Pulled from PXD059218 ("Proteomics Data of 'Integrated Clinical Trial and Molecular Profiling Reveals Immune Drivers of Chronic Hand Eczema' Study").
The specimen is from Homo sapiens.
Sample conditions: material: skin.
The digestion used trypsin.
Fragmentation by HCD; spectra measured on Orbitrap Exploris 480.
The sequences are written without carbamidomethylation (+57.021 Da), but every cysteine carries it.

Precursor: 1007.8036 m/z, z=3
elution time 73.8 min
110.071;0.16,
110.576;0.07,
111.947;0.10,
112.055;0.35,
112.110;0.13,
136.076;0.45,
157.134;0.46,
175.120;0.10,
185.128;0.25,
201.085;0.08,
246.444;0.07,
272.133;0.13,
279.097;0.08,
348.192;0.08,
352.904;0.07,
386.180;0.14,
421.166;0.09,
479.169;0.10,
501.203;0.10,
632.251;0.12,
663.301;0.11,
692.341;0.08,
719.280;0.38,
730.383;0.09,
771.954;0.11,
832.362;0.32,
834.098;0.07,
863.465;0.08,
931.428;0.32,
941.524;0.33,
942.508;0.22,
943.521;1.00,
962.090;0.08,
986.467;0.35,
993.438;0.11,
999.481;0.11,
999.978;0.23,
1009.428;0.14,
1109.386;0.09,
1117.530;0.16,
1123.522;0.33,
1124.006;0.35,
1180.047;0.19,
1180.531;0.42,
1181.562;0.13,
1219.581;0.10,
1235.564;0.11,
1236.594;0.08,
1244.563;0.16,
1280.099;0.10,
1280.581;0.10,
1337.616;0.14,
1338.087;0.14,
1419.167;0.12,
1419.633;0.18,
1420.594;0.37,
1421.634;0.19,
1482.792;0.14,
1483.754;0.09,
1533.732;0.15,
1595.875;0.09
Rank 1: ALYDAELSQMQTHISDTSVVLSMDNN(-17.03)R, 50%; ALYDAELSQMQTHISDTSVVLSMDN(-17.03)NR, 25%
The fragments leave the site open.
Identified fragments under the best match: {"110.071": "Imm-H", "136.076": "Imm-Y", "157.134": "a2", "175.120": "y1", "185.128": "b2", "272.133": "y2", "279.097": "int. YD", "348.192": "b3", "386.180": "y3", "501.203": "y4", "632.251": "y5", "663.301": "b6", "719.280": "y6", "832.362": "y7", "931.428": "y8", "1117.530": "y10", "1123.522": "y20(2+)", "1180.047": "y21(2+)", "1235.564": "y22-18(2+)", "1244.563": "y22(2+)", "1280.099": "y23(2+)", "1337.616": "y24(2+)", "1419.167": "y25(2+)", "1533.732": "y14"}